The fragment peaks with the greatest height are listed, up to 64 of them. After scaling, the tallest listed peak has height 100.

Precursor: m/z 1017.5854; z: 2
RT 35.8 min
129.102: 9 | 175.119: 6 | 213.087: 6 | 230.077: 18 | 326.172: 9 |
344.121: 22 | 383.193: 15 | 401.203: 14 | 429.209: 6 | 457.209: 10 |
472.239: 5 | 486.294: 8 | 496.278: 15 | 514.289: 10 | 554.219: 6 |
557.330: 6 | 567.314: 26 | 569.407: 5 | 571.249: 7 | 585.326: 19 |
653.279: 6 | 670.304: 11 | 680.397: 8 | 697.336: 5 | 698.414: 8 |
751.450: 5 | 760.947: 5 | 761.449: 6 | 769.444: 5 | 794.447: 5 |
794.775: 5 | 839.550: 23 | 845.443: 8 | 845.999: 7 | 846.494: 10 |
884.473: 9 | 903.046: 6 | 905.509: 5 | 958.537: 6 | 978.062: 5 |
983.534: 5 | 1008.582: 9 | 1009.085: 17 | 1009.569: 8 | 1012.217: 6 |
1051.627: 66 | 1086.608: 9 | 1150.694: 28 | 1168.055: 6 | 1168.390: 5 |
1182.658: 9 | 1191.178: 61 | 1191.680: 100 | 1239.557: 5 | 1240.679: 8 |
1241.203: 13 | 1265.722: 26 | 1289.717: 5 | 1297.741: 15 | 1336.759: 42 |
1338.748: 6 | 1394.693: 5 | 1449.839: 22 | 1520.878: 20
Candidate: ETLGLALADVPDNRPVLLK
Confidence: confident, 99%
Not ruled out: -
Molecular formula: C91H156N24O28 | Matched intensity: 55% | Bonds covered: 10 of 18 | Protein: PpiC-type peptidyl-prolyl cis-trans isomerase (Amuc_0167, B2ULW7) | Taxon: Akkermansia muciniphila | Residues whose order the peaks leave open: E1-L3, P11-D12, N13-R14, P15-K19
Ion assignments: 569.407 -> y5, 839.550 -> y7, 1051.627 -> y9, 1150.694 -> y10, 1265.722 -> y11, 1336.759 -> y12, 1449.839 -> y13, 1520.878 -> y14, 760.947 -> y14^2, 845.999 -> y16^2, 401.203 -> b4, 514.289 -> b5, 585.326 -> b6, 698.414 -> b7, 769.444 -> b8, 884.473 -> b9, 983.534 -> b10, 129.102 -> y1-18, 213.087 -> b2-18, 326.172 -> b3-18, 383.193 -> b4-18, 496.278 -> b5-18, 567.314 -> b6-18, 680.397 -> b7-18, 486.294 -> a5, 557.330 -> a6, 1008.582 -> precursor-18^2, 1009.085 -> precursor-17^2, 230.077 -> int DN, 761.449 -> y14^2 13C, 846.494 -> y16^2 13C

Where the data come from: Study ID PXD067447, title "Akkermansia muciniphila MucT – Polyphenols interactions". This one is from Akkermansia muciniphila ATCC BAA-835. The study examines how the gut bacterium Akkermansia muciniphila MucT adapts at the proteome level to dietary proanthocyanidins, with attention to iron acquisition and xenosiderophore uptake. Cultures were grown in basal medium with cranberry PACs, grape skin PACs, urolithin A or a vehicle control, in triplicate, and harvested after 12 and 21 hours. Sample details: strain: MucT (ATCC BAA-835); material: cells; medium: basal medium; treatment: vehicle control; time: 12 h. Proteins were digested with trypsin. Fragment spectra were generated by HCD and measured on Orbitrap Exploris 480.